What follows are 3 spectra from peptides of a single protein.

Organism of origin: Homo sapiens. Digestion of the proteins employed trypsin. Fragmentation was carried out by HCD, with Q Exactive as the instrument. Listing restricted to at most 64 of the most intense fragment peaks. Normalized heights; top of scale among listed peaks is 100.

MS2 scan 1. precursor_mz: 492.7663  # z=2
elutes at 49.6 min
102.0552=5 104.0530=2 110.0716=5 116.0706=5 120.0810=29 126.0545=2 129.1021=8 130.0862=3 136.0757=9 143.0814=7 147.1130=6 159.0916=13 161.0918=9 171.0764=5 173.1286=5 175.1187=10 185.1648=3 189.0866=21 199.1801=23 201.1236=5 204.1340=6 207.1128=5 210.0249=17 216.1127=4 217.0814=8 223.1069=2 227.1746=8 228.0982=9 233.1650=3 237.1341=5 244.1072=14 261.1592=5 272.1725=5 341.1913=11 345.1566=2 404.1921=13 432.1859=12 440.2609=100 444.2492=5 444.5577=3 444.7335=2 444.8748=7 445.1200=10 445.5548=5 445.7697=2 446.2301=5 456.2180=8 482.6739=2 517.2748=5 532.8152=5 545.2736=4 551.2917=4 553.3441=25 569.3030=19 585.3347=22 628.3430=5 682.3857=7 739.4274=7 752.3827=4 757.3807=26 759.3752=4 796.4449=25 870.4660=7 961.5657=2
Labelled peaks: 175.1187 (y1), 272.1725 (y2), 440.2609 (y4), 553.3441 (y5), 739.4274 (y6), 796.4449 (y7), 189.0866 (b2), 432.1859 (b4), 545.2736 (b5), 171.0764 (b2-H2O), 228.0982 (b3-H2O), 161.0918 (a2), 404.1921 (a4), 517.2748 (a5), 345.1566 (TGW internal), 159.0916 (W immonium)
Matches:
1) STGWIPAPR	very strong, 99%

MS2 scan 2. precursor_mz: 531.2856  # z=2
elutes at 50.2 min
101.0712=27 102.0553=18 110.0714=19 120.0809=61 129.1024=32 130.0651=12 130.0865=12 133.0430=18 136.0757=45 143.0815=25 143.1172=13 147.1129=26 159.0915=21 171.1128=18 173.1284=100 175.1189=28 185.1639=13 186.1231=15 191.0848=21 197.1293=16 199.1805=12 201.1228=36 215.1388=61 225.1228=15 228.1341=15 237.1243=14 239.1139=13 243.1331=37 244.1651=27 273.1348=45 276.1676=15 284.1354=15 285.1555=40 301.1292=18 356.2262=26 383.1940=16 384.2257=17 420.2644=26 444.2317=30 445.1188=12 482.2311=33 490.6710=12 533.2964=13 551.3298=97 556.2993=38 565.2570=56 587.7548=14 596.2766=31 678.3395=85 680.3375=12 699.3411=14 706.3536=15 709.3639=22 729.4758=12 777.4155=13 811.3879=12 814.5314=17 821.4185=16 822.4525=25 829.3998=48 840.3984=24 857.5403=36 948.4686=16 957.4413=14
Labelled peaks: 175.1189 (y1), 565.2570 (y4), 678.3395 (y5), 777.4155 (y6), 948.4686 (y8), 171.1128 (b2), 285.1555 (b3), 384.2257 (b4), 143.1172 (a2), 356.2262 (a4), 133.0430 (C(cam) immonium)
Matches:
1) LGNVIMVC[Carbamidomethyl]R	very strong, 99%

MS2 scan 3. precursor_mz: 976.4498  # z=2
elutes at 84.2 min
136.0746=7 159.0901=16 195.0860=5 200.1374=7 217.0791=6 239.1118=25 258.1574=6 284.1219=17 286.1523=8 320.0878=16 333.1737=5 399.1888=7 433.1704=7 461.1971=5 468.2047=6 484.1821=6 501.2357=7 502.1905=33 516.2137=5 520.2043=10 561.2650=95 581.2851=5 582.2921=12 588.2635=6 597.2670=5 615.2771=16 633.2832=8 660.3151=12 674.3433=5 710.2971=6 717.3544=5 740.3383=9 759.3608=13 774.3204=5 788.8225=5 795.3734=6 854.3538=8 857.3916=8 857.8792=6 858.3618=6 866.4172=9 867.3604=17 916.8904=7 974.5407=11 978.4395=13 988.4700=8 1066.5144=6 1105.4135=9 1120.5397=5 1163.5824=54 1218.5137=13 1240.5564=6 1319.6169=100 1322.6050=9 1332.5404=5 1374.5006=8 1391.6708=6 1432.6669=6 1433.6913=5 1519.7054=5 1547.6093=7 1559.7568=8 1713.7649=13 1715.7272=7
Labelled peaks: 333.1737 (y3), 561.2650 (y5), 674.3433 (y6), 988.4700 (y9), 1319.6169 (y12), 660.3151 (y12++), 1519.7054 (y14), 217.0791 (b2), 320.0878 (b3), 433.1704 (b4), 520.2043 (b5), 633.2832 (b6), 502.1905 (b5-H2O), 615.2771 (b6-H2O), 461.1971 (PSFE internal)
Matches:
1) TDCLSLPSFENAIPMGEK	very strong, 99%

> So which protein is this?
Complement factor H (CFH, P08603).

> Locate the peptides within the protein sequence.
LGNVIMVCR (59-67), STGWIPAPR (311-319), TDCLSLPSFENAIPMGEK (987-1004).

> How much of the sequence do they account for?
The protein has 1231 residues and they cover 36 of them (3%).